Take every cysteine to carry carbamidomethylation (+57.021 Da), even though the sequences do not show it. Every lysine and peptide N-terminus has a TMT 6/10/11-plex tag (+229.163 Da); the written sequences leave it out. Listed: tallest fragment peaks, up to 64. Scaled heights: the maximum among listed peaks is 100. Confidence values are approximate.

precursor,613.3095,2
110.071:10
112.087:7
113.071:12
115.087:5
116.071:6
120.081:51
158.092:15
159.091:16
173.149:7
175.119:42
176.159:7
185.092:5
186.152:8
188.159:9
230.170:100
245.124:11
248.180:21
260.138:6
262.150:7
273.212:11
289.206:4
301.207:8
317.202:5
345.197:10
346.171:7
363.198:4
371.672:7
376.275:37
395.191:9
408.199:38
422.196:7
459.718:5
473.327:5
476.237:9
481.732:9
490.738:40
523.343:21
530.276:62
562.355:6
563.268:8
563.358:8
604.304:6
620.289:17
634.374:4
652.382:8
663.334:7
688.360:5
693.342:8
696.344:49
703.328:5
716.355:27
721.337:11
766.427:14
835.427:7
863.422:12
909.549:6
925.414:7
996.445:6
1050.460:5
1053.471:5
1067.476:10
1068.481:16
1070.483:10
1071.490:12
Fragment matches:
- 175.119: y1 +R
- 262.150: y2 +S
- 363.198: y3 +T
- 696.344: y5 +WF
- 925.414: y8 +GGD
- 301.207: b1 +A
- 530.276: b4 +GGD
- 716.355: b5 +W
- 863.422: b6 +F
- 158.092: y1-NH3
- 245.124: y2-NH3
- 346.171: y3-NH3
- 273.212: a1
- 688.360: a5
- 835.427: a6
- 604.304: p-H2O(2+)
- 112.087: imm(R-NH3)
- 120.081: imm(F)
- 159.091: imm(W)
- 230.170: intact tag
Top candidate: AGGDWFTSR, 99%
Modifications: only the fixed ones
Mass error: -3.7 ppm
Explained intensity: 49%
Cleavages seen: 6 of 8
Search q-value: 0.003
Taxon: Mus musculus
Observed mass: 1224.604 Da
Stretches of unproven order: G2-D4

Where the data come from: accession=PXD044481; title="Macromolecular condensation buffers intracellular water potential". In terms of species, the sample is from Mus musculus. Recorded for this sample: material: primary lung fibroblasts; tmt channels: control, hypoosmotic, hyperosmotic, low temperature, high temperature (duplicates) mixed in one run. Cleaved with trypsin. Acquired on Q Exactive with HCD.